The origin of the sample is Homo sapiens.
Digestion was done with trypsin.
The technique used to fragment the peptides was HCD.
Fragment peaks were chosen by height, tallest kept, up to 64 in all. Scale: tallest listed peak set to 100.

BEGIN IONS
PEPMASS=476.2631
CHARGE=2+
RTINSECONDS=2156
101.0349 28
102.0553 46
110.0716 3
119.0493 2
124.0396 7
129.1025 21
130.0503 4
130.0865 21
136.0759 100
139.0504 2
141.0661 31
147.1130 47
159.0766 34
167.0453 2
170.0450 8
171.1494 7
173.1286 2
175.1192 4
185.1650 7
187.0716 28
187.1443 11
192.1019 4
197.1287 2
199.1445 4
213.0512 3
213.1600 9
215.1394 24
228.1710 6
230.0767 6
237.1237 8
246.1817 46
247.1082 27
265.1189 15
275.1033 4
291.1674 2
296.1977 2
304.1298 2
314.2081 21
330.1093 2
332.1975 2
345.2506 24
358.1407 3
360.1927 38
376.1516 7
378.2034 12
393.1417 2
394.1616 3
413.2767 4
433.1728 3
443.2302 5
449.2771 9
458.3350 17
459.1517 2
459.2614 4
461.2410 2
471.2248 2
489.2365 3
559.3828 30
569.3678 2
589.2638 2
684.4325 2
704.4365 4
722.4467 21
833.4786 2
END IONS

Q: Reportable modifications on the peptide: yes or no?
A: Yes, modified as follows: carbamylation on the N-terminus.

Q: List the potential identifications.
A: (+43.01)-GEYTLVVK
Probability correct: 0.99

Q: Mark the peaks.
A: 101.03: b1+ | 102.06: immonium E | 129.10: y1-H2O+ | 130.09: y1-NH3+ | 136.08: immonium Y | 147.11: y1+ | 171.15: internal-VV-CO | 185.17: internal-LV-CO | 187.14: internal-TL-CO | 197.13: internal-TL-H2O | 199.14: internal-VV | 213.16: internal-LV | 215.14: internal-TL | 228.17: y2-H2O+ | 230.08: b2+ | 237.12: internal-YT-CO | 246.18: y2+ | 247.11: internal-YT-H2O | 265.12: internal-YT | 296.20: internal-TLV-H2O | 314.21: internal-TLV | 345.25: y3+ | 360.19: internal-YTL-H2O | 376.15: internal-EYT-H2O | 378.20: internal-YTL | 393.14: b3+ | 394.16: internal-EYT | 413.28: internal-TLVV | 458.34: y4+ | 559.38: y5+ | 589.26: b5-H2O+ | 704.44: y6-H2O+ | 722.45: y6+ | 833.48: y7-H2O+